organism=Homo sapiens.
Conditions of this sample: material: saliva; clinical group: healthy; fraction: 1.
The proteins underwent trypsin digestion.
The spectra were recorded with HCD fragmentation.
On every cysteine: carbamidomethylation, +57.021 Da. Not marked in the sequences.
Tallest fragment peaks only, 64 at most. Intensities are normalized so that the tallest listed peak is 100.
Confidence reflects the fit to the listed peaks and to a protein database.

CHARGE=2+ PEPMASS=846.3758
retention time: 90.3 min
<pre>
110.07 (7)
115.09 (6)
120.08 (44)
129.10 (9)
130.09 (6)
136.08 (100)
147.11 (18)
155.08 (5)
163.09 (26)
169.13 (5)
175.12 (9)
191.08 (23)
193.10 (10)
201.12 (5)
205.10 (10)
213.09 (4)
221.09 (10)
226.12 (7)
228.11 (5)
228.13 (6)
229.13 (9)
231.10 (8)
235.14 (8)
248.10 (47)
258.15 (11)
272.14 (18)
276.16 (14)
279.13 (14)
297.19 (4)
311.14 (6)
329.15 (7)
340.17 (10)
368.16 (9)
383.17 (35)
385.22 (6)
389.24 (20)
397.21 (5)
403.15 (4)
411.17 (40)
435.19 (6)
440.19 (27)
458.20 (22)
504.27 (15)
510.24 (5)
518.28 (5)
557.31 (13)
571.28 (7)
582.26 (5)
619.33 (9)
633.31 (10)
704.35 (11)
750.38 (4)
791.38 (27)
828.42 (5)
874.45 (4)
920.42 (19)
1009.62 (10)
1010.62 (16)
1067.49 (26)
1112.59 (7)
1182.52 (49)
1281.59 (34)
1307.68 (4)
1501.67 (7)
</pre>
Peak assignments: {"147.11": "y_1", "276.16": "y_2", "389.24": "y_3", "504.27": "y_4", "633.31": "y_5", "704.35": "y_6", "791.38": "y_7", "920.42": "y_8", "1067.49": "y_9", "1182.52": "y_10", "1281.59": "y_11", "1501.67": "y_13", "191.08": "b_1", "248.10": "b_2", "411.17": "b_3", "510.24": "b_4", "129.10": "y_1-H2O", "130.09": "y_1-NH3", "258.15": "y_2-H2O", "163.09": "a_1", "383.17": "a_3", "193.10": "internal GY-CO", "221.09": "internal GY", "403.15": "internal SAED", "435.19": "internal GYVD", "120.08": "imm(F)", "136.08": "imm(Y)"}
Top hit: (carb)-FGYVDFESAEDLEK
Estimated confidence: confident
Mods: carbamylation on the N-terminus | Theoretical neutral mass: 1690.7362 Da | Precursor mass error: +0.5 ppm | Matched intensity: 67% | Source protein: Nucleolin (NCL, P19338) | Protein positions: 349-362 | Species: Homo sapiens | Order not fixed by the main ion series: none